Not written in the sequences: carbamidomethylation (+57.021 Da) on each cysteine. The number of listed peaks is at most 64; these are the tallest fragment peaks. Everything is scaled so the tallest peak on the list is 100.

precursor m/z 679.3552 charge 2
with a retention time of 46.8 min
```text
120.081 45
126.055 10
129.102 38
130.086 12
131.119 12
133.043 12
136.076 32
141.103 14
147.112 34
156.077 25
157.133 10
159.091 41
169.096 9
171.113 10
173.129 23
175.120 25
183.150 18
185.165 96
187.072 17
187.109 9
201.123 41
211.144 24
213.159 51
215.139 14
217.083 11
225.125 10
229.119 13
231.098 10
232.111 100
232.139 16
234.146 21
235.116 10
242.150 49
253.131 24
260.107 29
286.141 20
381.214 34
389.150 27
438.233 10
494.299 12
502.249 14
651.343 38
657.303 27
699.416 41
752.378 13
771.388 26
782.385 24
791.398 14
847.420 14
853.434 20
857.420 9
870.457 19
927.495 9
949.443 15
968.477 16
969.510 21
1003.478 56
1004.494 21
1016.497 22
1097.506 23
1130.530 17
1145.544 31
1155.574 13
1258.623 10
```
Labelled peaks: imm. F 120.081; y1-H2O 129.102; y1-NH3 130.086; imm. Y 136.076; y1 147.112; a2 185.165; b2 213.159; y2 234.146; y3 381.214; y4 494.299; y6 752.378; y7 853.434; y8 1016.497; y9 1145.544; y10 1258.623
Match: VLEYTEEIFSK
Confidence: fairly high
Not ruled out: nothing close
Formula: C63H96N12O21 | Theoretical neutral mass: 1356.6813 Da | Mass error: +10.7 ppm | Measured neutral mass: 1356.696 Da | Residues whose order the peaks leave open: none

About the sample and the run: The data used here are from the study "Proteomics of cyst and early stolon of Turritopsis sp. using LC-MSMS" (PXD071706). Proteolysis: trypsin. Instrument: LTQ Orbitrap (fragmentation by HCD).